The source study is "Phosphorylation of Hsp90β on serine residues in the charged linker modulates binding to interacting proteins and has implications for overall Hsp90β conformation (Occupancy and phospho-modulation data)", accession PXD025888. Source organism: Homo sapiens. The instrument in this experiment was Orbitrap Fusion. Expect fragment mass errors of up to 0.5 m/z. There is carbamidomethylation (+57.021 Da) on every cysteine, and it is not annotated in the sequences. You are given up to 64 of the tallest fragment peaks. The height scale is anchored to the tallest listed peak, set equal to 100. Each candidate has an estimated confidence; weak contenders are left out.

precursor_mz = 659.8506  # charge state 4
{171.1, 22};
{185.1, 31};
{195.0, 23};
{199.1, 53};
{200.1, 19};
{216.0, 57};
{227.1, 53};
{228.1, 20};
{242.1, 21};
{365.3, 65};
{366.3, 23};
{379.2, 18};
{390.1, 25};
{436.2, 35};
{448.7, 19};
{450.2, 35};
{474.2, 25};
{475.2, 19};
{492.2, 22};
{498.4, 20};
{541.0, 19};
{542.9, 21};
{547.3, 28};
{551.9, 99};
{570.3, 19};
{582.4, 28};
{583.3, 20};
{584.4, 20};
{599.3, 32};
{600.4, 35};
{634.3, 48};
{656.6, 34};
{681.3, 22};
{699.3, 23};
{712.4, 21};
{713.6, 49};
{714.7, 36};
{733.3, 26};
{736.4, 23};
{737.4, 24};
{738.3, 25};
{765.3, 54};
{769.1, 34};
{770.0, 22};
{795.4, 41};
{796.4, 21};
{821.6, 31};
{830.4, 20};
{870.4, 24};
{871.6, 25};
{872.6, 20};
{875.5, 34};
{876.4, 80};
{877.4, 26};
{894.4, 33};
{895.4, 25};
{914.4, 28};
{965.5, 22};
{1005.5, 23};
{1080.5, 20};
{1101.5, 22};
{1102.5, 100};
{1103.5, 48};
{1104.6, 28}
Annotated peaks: 185.1 is y1, 242.1 is y2, 379.2 is y3, 474.2 is y4-H2O, 492.2 is y4, 541.0 is y10(2+), 582.4 is b7, 584.4 is y11(2+), 634.3 is y6, 656.6 is y13(2+), 681.3 is b8, 713.6 is y14(2+), 733.3 is y7, 795.4 is b9, 796.4 is b9 isotope, 821.6 is y16(2+), 870.4 is y8, 876.4 is b10-H2O, 877.4 is b10-H2O isotope, 894.4 is b10, 965.5 is y9-H2O, 1080.5 is y10
Proposed peptides: {"VPASGLGVNVTSQDGSSPLHVAALHGR[Label:13C(6)15N(4)]": 0.99}
Modified residues: a heavy SILAC label on R27; Chemical formula: C106[13C]6H184N32[15N]4O37; Calculated mass: 2635.3706 Da; Precursor error: +1.0 ppm; Observed mass: 2635.373 Da